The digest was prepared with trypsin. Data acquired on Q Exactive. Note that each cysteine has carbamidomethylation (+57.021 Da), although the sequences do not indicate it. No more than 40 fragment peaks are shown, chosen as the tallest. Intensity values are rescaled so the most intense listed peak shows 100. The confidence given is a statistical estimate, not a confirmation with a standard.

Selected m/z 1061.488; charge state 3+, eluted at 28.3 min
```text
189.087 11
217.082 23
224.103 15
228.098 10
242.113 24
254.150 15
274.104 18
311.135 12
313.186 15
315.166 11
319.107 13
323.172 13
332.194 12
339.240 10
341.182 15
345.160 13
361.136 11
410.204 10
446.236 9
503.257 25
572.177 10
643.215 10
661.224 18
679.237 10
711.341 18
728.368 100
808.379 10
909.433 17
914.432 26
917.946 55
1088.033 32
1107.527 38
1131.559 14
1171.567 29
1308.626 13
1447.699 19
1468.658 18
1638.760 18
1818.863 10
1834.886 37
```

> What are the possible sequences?
SEGSSCALESPGSVPVGICHGSLGEPQGNQGK
Probability correct: 99%

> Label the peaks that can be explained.
332.194 -> y3; 446.236 -> y4; 503.257 -> y5; 728.368 -> y7; 914.432 -> y9; 1171.567 -> y12; 1308.626 -> y13; 1468.658 -> y14; 1638.760 -> y16; 1834.886 -> y18; 917.946 -> y18 2+; 1088.033 -> y22 2+; 1131.559 -> y23 2+; 217.082 -> b2; 274.104 -> b3; 361.136 -> b4; 679.237 -> b7; 315.166 -> y3-NH3; 711.341 -> y7-NH3; 909.433 -> y18-NH3 2+; 661.224 -> b7-H2O; 189.087 -> a2; 224.103 -> internal SPG-H2O; 242.113 -> internal SPG; 254.150 -> internal PVG; 319.107 -> internal SCA; 341.182 -> internal PGSV; 345.160 -> internal CAL

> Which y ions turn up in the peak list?
y3, y4, y5, y7, y9, y12, y13, y14, y16, y18, y22 and y23.

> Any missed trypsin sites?
None present.

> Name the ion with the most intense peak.
m/z 728.368 is identified as y7, representing the last 7 residues (PQGNQGK), charge 1+.